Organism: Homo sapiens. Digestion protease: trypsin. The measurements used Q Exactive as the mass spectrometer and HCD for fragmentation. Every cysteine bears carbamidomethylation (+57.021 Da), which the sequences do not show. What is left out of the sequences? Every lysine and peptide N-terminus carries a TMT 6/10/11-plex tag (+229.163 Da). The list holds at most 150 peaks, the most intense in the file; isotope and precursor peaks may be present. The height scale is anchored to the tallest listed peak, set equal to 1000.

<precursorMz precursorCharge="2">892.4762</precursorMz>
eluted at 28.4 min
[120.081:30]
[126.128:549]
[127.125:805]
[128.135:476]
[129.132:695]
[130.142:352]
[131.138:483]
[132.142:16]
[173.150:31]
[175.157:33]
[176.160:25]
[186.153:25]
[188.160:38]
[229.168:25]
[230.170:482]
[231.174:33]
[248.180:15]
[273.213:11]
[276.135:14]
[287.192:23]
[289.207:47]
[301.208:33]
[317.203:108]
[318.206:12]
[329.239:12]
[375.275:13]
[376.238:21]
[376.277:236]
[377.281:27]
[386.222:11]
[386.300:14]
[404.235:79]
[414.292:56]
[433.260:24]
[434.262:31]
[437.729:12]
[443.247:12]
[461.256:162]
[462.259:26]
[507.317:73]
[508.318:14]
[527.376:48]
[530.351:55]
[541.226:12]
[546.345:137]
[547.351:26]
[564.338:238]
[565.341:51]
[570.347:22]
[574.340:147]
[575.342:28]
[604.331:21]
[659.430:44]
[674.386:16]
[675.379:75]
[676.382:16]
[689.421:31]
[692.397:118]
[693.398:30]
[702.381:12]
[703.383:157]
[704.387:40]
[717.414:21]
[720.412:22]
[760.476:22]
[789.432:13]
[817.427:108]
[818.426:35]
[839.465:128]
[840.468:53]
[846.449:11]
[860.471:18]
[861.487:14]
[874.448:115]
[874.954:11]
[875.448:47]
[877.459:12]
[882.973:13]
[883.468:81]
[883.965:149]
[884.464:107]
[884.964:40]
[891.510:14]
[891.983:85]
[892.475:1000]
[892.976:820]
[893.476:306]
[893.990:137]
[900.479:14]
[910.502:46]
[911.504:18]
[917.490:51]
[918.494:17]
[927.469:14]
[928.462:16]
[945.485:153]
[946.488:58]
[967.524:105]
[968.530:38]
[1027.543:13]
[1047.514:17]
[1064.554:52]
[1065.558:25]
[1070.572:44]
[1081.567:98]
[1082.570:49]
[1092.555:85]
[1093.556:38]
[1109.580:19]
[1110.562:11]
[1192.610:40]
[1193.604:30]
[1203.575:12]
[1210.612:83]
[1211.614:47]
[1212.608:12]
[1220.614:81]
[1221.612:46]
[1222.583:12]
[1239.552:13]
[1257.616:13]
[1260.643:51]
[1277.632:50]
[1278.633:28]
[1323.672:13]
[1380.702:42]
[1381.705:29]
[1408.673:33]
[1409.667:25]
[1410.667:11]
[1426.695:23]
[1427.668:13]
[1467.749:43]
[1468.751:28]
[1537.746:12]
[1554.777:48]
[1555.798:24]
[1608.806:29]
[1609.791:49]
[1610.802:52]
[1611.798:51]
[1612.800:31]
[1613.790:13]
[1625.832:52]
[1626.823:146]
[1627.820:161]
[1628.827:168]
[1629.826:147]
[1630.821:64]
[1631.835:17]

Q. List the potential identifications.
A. SSGIENGAFQGMK
Assignment confidence: 99%

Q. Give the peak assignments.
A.
| m/z | ion |
|---|---|
| 120.081 | imm F |
| 126.128 | tag reporter |
| 127.125 | tag reporter |
| 128.135 | tag reporter |
| 129.132 | tag reporter |
| 130.142 | tag reporter |
| 131.138 | tag reporter |
| 132.142 | tag reporter M+1 |
| 230.170 | tag ion |
| 231.174 | tag ion M+1 |
| 276.135 | internal FQ |
| 289.207 | a1 |
| 317.203 | b1 |
| 318.206 | b1 M+1 |
| 376.238 | a2 |
| 376.277 | y1 |
| 377.281 | y1 M+1 |
| 386.222 | b2-H2O |
| 404.235 | b2 |
| 433.260 | a3 |
| 443.247 | b3-H2O |
| 461.256 | b3 |
| 462.259 | b3 M+1 |
| 507.317 | y2 |
| 508.318 | y2 M+1 |
| 546.345 | a4 |
| 547.351 | a4 M+1 |
| 564.338 | y3 |
| 565.341 | y3 M+1 |
| 574.340 | b4 |
| 575.342 | b4 M+1 |
| 674.386 | y4-H2O |
| 692.397 | y4 |
| 693.398 | y4 M+1 |
| 703.383 | b5 |
| 704.387 | b5 M+1 |
| 789.432 | a6 |
| 817.427 | b6 |
| 818.426 | b6 M+1 |
| 839.465 | y5 |
| 840.468 | y5 M+1 |
| 846.449 | a7 |
| 874.448 | b7 |
| 875.448 | b7 M+1 |
| 883.468 | p-H2O++ |
| 883.965 | p-NH3++ |
| 884.464 | p-NH3++ M+1 |
| 884.964 | p-NH3++ M+2 |
| 892.475 | p++ |
| 892.976 | p++ M+1 |
| 893.476 | p++ M+2 |
| 910.502 | y6 |
| 911.504 | y6 M+1 |
| 917.490 | a8 |
| 918.494 | a8 M+1 |
| 927.469 | b8-H2O |
| 928.462 | b8-NH3 |
| 945.485 | b8 |
| 946.488 | b8 M+1 |
| 967.524 | y7 |
| 968.530 | y7 M+1 |
| 1064.554 | a9 |
| 1065.558 | a9 M+1 |
| 1081.567 | y8 |
| 1082.570 | y8 M+1 |
| 1092.555 | b9 |
| 1093.556 | b9 M+1 |
| 1192.610 | y9-H2O |
| 1193.604 | y9-H2O M+1 |
| 1203.575 | b10-NH3 |
| 1210.612 | y9 |
| 1211.614 | y9 M+1 |
| 1212.608 | y9 M+2 |
| 1220.614 | b10 |
| 1221.612 | b10 M+1 |
| 1277.632 | b11 |
| 1278.633 | b11 M+1 |
| 1408.673 | b12 |
| 1409.667 | b12 M+1 |
| 1410.667 | b12 M+2 |
| 1467.749 | y12 |
| 1468.751 | y12 M+1 |